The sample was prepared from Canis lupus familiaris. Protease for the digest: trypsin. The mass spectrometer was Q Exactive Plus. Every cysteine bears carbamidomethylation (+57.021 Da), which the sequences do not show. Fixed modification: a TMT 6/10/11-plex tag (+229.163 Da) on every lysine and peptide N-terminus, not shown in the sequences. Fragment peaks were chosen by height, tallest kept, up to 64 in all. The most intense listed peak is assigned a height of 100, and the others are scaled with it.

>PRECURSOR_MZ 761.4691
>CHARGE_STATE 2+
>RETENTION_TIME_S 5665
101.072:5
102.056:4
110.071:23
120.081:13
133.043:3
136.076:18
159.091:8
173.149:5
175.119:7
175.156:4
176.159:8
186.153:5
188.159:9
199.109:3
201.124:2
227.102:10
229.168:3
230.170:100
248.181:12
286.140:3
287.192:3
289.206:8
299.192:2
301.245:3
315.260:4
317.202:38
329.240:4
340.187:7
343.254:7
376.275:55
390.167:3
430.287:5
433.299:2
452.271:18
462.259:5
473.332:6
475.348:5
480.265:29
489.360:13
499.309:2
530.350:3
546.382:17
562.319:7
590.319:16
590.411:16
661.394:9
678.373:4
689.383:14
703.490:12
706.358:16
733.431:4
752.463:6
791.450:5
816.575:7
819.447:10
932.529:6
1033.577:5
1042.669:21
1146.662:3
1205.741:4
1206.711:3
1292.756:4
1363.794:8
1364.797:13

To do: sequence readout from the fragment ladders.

The neutral mass calculated from the precursor m/z 761.4691 and charge 2+ is 1520.924 Da.

y series, C-terminal end first, starting from the mass of water plus a proton (19.018):
y1 376.275: +357.257 = K(+229.16)
y2 489.360: +113.085 = L/I
y3 590.411: +101.051 = T
y4 703.490: +113.079 = L/I
y5 816.575: +113.085 = L/I
y7 1042.669: +226.094 = a mass that would fit E + P
y8 1205.741: +163.072 = Y
What is left from the last y ion to MH+: 316.19 = S with the terminal +229.16

The b ions, taken from the N-terminus, build up from a proton (1.007):
b1 317.202: +316.195 = S with the terminal +229.16
b2 480.265: +163.063 = Y
b4 706.358: +226.093 = a mass that would fit E + P
b5 819.447: +113.089 = L/I
b6 932.529: +113.082 = L/I
b7 1033.577: +101.048 = T
b8 1146.662: +113.085 = L/I
Last b ion to MH+ minus water: 357.26 = K(+229.16)

Sequence with mass gaps: SY[226.093 Da]LLTLK. Leu and Ile weigh the same, so both are written L.

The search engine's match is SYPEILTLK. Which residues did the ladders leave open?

226.093: PE, 226.095 by calculation
The whole peptide comes to 1520.922 Da, against 1520.924 measured.

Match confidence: 99%
Interpreted peaks: imm E = 102.056; imm Y = 136.076; internal-PE-CO = 199.109; internal-PE = 227.102; intact tag = 230.170; a1 = 289.206; b1 = 317.202; internal-PEI = 340.187; y1 = 376.275; internal-YPE = 390.167; a2 = 452.271; b2-H2O = 462.259; b2 = 480.265; y2 = 489.360; y3 = 590.411; y4 = 703.490; b4 = 706.358; prec-H2O^2+ = 752.463; a5 = 791.450; y5 = 816.575; b5 = 819.447; b6 = 932.529; b7 = 1033.577; y7 = 1042.669; b8 = 1146.662; y8 = 1205.741